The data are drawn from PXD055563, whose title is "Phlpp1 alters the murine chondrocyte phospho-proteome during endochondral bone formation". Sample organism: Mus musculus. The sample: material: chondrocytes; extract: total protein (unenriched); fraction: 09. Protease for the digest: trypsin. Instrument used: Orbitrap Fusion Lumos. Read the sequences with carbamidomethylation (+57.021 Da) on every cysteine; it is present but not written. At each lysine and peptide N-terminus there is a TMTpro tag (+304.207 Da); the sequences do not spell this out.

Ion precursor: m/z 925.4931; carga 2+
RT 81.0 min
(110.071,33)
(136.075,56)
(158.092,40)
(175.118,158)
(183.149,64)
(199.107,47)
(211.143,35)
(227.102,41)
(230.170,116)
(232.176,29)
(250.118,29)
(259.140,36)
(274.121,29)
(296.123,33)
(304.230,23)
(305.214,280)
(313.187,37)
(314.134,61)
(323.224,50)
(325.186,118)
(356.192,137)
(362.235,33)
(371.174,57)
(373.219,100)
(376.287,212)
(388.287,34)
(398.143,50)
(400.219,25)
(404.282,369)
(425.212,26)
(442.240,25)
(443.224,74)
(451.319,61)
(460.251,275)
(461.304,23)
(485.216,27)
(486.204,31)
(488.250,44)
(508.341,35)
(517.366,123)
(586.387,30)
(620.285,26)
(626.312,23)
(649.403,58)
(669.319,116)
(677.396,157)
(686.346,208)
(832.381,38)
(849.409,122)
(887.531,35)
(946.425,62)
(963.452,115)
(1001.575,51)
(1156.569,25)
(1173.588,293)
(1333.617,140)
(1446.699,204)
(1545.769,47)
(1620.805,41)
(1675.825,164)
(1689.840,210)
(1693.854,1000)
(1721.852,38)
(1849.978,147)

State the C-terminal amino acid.
Arginine, symbol R.

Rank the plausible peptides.
VLCPINYPESPTR
Est. probability: 0.99
Not ruled out: none found

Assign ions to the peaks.
136.075 [imm. Y], 158.092 [y1-NH3], 175.118 [y1], 183.149 [int. PI-CO], 199.107 [int. PT], 211.143 [int. PI], 227.102 [int. PE], 259.140 [y2-NH3], 274.121 [int. LC], 296.123 [int. PES-H2O], 305.214 [intact tag], 314.134 [int. PES], 325.186 [int. PIN], 356.192 [y3-NH3], 371.174 [int. LCP], 373.219 [y3], 376.287 [a1], 404.282 [b1], 425.212 [y7^2], 442.240 [y4-H2O], 443.224 [y4-NH3], 460.251 [y4], 485.216 [int. CPIN], 488.250 [int. PINY], 517.366 [b2], 649.403 [a3], 669.319 [y6-NH3], 677.396 [b3], 686.346 [y6], 832.381 [y7-NH3], 849.409 [y7], 887.531 [b5], 946.425 [y8-NH3], 963.452 [y8], 1001.575 [b6], 1156.569 [y10-NH3], 1173.588 [y10], 1333.617 [y11], 1446.699 [y12], 1849.978 [p]

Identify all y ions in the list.
y1, y3, y4, y6, y7, y8, y10, y11 and y12.